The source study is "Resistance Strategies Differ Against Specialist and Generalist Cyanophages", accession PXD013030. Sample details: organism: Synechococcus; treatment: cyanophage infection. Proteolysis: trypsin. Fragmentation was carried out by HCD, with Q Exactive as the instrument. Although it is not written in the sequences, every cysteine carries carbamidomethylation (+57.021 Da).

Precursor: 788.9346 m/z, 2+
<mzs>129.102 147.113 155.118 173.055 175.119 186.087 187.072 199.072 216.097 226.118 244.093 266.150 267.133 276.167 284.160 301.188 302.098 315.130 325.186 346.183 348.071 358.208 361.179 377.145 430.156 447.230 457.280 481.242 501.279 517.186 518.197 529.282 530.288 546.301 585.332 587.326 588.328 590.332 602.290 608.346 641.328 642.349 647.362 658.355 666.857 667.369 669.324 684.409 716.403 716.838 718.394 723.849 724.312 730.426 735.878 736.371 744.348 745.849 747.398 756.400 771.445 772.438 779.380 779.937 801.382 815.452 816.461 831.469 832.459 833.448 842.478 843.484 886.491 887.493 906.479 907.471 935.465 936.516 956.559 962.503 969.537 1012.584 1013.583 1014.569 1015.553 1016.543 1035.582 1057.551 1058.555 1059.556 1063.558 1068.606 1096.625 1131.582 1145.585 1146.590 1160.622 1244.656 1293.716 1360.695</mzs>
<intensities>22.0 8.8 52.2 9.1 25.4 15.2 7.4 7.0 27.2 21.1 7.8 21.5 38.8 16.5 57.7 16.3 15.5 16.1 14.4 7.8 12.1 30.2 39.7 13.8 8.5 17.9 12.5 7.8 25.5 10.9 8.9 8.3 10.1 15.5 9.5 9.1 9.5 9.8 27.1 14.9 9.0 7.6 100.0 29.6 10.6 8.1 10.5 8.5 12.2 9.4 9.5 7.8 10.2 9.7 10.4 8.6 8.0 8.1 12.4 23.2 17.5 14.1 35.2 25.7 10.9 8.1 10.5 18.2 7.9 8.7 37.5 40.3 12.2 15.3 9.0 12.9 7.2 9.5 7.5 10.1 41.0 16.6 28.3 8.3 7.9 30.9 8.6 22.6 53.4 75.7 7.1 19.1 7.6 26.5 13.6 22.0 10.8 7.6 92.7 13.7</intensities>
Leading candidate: [+26.0157]-EKPQVGEVVQVGPGK
Estimated confidence: very low, 30%
Measured neutral mass: 1575.855 Da
Ion assignments: y1 at 147.113; y3 at 301.188; y4 at 358.208; y5 at 457.280; y6 at 585.332; y7 at 684.409; y10 at 969.537; y11 at 1068.606; y13 at 1293.716; y13^2 at 647.362; b2 at 284.160; b5 at 608.346; y1-H2O at 129.102; b2-H2O at 266.150; b2-NH3 at 267.133; b5-H2O at 590.332; p-H2O^2 at 779.937; int. PQV at 325.186